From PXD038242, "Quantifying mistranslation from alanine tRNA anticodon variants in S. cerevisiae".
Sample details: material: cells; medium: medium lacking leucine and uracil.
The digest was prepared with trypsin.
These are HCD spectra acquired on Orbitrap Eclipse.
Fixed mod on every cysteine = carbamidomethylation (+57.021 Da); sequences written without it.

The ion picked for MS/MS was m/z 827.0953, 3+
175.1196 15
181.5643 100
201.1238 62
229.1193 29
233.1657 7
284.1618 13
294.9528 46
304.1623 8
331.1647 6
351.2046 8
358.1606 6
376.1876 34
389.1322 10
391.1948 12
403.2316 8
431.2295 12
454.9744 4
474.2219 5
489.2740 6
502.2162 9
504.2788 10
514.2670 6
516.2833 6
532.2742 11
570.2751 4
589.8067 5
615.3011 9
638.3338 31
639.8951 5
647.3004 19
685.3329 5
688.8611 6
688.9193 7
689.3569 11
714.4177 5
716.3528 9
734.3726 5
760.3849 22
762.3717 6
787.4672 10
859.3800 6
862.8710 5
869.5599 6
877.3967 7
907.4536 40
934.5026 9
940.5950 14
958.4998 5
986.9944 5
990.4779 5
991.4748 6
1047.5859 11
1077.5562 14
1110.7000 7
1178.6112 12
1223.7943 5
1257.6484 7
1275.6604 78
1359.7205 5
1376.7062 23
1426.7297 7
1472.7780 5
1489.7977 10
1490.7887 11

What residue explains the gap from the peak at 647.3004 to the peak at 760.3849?
Observed 113.0845, residue mass 113.0841, matched to leucine or isoleucine (L/I).

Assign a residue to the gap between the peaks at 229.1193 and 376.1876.
They sit 147.0683 apart, and that matches phenylalanine (F) (residue mass 147.0684).

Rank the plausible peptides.
DIFIGSDEILTPTK(ac)FLDEVER (very high)

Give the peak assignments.
y1 175.1196, a2 201.1238, b2 229.1193, y2 304.1623, int. DEI 358.1606, b3 376.1876, int. GSDE 389.1322, y3 403.2316, b4 489.2740, y4-H2O 514.2670, int. PTK(ac)F 516.2833, y4 532.2742, y9 2+ 589.8067, y10 2+ 638.3338, y5 647.3004, y11 2+ 688.8611, y6 760.3849, b8-H2O 859.3800, b8 877.3967, y7 907.4536, y17-H2O 2+ 986.9944, b9 990.4779, b9 13C 991.4748, y8 1077.5562, y9 1178.6112, y10-H2O 1257.6484, y10 1275.6604, y11 1376.7062, y12-NH3 1472.7780, y12 1489.7977, y12 13C 1490.7887